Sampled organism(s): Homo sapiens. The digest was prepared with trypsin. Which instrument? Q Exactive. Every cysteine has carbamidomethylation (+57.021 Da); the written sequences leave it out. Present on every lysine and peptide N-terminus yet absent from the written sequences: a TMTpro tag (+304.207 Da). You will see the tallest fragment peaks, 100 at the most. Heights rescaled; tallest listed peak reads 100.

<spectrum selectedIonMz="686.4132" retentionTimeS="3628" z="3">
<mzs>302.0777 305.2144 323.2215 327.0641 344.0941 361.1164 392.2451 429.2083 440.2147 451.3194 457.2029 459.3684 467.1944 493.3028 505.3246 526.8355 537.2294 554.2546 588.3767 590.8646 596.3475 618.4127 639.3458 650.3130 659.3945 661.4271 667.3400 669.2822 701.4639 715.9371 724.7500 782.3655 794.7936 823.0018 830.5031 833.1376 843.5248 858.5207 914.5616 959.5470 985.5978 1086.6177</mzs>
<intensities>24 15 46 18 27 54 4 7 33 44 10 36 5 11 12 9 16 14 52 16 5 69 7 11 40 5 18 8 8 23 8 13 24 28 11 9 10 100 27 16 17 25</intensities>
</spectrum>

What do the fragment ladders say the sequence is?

The precursor ion at m/z 686.4132 carries charge 3+, so its neutral mass is 2056.218 Da.

y ions, from the C-terminus, starting at water plus a proton (19.018):
y1 451.3194: +432.3016 = K(+304.21)
y2 588.3767: +137.0573 = H
y3 701.4639: +113.0872 = L/I
y4 830.5031: +129.0392 = E
y5 959.5470: +129.0439 = E
Delta (MH+ - last y): 1097.68 = a stretch of undetermined residues

b series, read from the N-terminus, beginning at a proton (1.007):
b1 392.2451: +391.2378 = S with the terminal +304.21
b2 505.3246: +113.0795 = L/I
b3 618.4127: +113.0881 = L/I
b5 843.5248: +225.1121 = maybe P + Q; order not shown
b6 914.5616: +71.0368 = A
b7 985.5978: +71.0362 = A

b 985.5978 plus y 959.5470 differs from the neutral mass plus two protons by 113.09 = L/I

That gives SLL[225.1121]AALEELHK; these steps do not settle the rest. L stands for leucine or isoleucine, which have the same mass.

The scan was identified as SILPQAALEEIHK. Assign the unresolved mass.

PQ weighs 225.111, for the gap of 225.1121.
The whole peptide comes to 2056.218 Da, against 2056.218 measured.

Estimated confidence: confident
Ions assigned: 618.4127 -> b3, 588.3767 -> y2, 451.3194 -> y1, 914.5616 -> b6, 985.5978 -> b7, 959.5470 -> y5, 305.2144 -> cleaved tag, 505.3246 -> b2, 830.5031 -> y4, 843.5248 -> b5, 701.4639 -> y3, 392.2451 -> b1